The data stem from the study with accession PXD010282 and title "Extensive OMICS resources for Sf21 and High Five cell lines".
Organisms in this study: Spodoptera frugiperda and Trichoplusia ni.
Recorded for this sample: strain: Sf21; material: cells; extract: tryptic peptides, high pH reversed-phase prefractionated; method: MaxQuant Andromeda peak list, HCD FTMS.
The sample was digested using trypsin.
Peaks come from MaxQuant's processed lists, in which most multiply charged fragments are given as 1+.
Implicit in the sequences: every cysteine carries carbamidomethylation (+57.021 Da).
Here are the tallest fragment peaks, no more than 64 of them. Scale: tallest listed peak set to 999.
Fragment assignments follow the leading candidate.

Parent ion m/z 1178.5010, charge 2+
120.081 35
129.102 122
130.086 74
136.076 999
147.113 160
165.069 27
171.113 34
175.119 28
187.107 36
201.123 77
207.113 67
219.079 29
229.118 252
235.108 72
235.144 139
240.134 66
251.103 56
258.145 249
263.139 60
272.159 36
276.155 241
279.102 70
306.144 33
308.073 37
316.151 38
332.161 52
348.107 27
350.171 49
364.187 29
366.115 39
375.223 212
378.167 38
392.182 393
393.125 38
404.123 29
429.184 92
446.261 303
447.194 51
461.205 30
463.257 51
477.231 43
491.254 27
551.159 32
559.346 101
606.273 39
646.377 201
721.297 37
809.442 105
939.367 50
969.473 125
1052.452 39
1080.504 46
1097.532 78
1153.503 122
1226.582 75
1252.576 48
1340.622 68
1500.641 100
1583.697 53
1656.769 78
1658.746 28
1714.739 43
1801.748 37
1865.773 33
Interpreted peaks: 147.11 is y1 | 276.16 is y2 | 375.22 is y3 | 446.26 is y4 | 559.35 is y5 | 646.38 is y6 | 809.44 is y7 | 969.47 is y8 | 1097.53 is y9 | 1226.58 is y10 | 1340.62 is y11 | 1500.64 is y12 | 229.12 is b2 | 392.18 is b3 | 491.25 is b4 | 129.10 is y1-H2O | 130.09 is y1-NH3 | 258.15 is y2-H2O | 1080.50 is y9-NH3 | 1801.75 is y15-CH4SO | 201.12 is a2 | 364.19 is a3 | 463.26 is a4 | 171.11 is internal AV | 187.11 is internal VS | 235.14 is internal YV-CO | 251.10 is internal YS | 263.14 is internal YV | 272.16 is internal SLA | 332.16 is internal YVS-H2O | 348.11 is internal SM(ox)M-H2O | 350.17 is internal YVS | 366.12 is internal SM(ox)M | 378.17 is internal DYV | 404.12 is internal CNE | 136.08 is imm. Y
Best hit: LDYVSM(ox)MCNEQCYSLAVEK
Conf.: 50%
Runners-up: LDYVSMM(ox)CNEQCYSLAVEK - 45%
The site of the modification is ambiguous.